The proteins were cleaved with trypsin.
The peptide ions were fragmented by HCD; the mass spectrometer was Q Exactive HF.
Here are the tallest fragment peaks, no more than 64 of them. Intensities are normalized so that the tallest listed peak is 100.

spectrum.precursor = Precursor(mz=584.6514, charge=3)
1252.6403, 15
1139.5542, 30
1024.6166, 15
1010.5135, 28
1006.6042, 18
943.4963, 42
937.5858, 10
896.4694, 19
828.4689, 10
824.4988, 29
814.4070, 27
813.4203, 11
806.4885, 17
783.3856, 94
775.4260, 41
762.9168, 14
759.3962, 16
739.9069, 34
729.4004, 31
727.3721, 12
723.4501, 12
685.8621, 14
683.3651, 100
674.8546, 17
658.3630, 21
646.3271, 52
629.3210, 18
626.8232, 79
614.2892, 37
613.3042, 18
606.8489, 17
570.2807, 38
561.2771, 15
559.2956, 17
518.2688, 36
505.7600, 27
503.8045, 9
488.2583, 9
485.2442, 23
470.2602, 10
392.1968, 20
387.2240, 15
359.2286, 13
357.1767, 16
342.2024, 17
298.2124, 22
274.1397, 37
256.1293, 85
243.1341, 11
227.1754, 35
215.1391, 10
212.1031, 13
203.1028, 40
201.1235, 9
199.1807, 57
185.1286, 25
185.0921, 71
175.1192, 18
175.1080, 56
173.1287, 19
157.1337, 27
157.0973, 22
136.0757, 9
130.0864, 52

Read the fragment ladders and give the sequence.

The precursor ion (m/z 584.6514, charge 3+) has a neutral mass of 1750.932 Da.

y series from the C-terminal end, starting value H2O + H+ (19.018):
y1 175.1192: +156.1014 = R
y 518.2688: +343.1496 = residues not identified by this step
y 646.3271: +128.0583 = Q
y 783.3856: +137.0585 = H
y 896.4694: +113.0838 = L/I
y 1010.5135: +114.0441 = N
y 1139.5542: +129.0407 = E
y 1252.6403: +113.0861 = L/I
Taking the last y ion from MH+ leaves 499.30 = residues not identified by this step

From the N-terminus, the b series, with one proton (1.007) as its origin:
b2 203.1028: +202.0955 = a mass that would fit A + M, or T + T
b3 274.1397: +71.0369 = A
b4 387.2240: +113.0843 = L/I

Given the precursor mass, the b ion at 387.2240 and the y ion at 1252.6403 break bonds that are 113.08 apart: L/I

That gives [202.0955]ALLLENLHQ[343.1496]R; these steps do not settle the rest. Read L as L or I.

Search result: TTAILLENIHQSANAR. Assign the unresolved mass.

202.0955 Da is TT, whose residues add up to 202.095.
343.1496 Da is SANA, whose residues add up to 343.149.
The whole peptide comes to 1750.933 Da, against 1750.932 measured.

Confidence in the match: 0.99
Fragment assignments:
y1: 175.1192
y5: 518.2688
y6: 646.3271
y7: 783.3856
y7 2+: 392.1968
y8: 896.4694
y9: 1010.5135
y9 2+: 505.7600
y10: 1139.5542
y10 2+: 570.2807
y11: 1252.6403
y11 2+: 626.8232
y12 2+: 683.3651
y13 2+: 739.9069
y14 2+: 775.4260
b2: 203.1028
b3: 274.1397
b4: 387.2240
y10-H2O 2+: 561.2771
y12-NH3 2+: 674.8546
b2-H2O: 185.0921
b3-H2O: 256.1293
a2: 175.1080
a4: 359.2286
int(AI-CO): 157.1337
int(AI): 185.1286
int(LE-CO): 215.1391
int(LE): 243.1341
int(AIL): 298.2124
int(LEN): 357.1767
int(LLEN): 470.2602
Another precursor seems to contribute: LIDVAVAANQR, charge 2, m/z 585.34; its peaks: b2 227.1754, b3 342.2024, y4 488.2583, y5 559.2956, y6 658.3630, y7 729.4004, y8 828.4689, y9 943.4963